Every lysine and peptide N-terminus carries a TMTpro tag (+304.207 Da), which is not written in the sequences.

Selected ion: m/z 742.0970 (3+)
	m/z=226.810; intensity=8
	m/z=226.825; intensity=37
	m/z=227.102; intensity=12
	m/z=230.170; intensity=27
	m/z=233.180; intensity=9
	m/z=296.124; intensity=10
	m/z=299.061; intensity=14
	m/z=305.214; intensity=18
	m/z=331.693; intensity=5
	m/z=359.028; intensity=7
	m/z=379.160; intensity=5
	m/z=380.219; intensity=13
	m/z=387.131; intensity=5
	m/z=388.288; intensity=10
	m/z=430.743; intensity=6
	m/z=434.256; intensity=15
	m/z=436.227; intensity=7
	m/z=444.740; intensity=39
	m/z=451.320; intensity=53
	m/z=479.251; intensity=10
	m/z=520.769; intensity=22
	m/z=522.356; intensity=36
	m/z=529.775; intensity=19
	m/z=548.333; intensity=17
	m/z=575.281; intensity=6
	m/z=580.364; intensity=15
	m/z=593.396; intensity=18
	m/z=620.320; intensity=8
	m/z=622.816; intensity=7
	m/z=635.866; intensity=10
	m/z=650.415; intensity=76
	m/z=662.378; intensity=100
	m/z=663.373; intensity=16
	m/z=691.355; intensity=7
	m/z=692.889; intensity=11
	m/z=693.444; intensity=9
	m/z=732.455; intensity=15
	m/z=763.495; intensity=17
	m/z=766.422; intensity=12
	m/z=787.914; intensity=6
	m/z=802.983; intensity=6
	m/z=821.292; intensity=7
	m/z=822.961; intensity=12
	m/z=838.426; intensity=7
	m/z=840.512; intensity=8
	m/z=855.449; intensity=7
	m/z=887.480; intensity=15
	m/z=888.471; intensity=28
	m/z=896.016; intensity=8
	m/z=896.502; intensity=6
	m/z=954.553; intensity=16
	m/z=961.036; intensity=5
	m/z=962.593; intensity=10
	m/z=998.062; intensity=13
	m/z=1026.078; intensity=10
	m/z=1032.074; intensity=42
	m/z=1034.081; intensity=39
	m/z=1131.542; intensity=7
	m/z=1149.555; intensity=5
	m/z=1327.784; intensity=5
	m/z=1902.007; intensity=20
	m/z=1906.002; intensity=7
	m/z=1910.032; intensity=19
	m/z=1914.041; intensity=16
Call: EGEAFKNFLEK, 99%
Modifications: only the fixed ones | Intensity explained: 22% | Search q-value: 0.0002 | Protein: Pyruvate dehydrogenase E1 component (ace, Q6MQR6) | Organism: Bdellovibrio bacteriovorus
Fragment annotation:
ion	m/z
cleaved tag	305.21
b1	434.26
y1	451.32
y2	580.36
b3	620.32
b6^2+	635.87
b4	691.36
b7^2+	692.89
y3	693.44
b8^2+	766.42
y8^2+	802.98
b9^2+	822.96
b5	838.43
y4	840.51
b10^2+	887.48
y10^2+	896.02
y5	954.55

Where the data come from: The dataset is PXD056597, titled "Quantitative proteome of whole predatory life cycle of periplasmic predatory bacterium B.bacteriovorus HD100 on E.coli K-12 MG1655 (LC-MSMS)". The sample is from Bdellovibrio bacteriovorus HD100. Sample details: strain: HD100 and K-12 MG1655; material: cell pellet; genotype: wild type; medium: Ca/HEPES buffer. Digested with trypsin. Mass spectrometer: Orbitrap Fusion Lumos.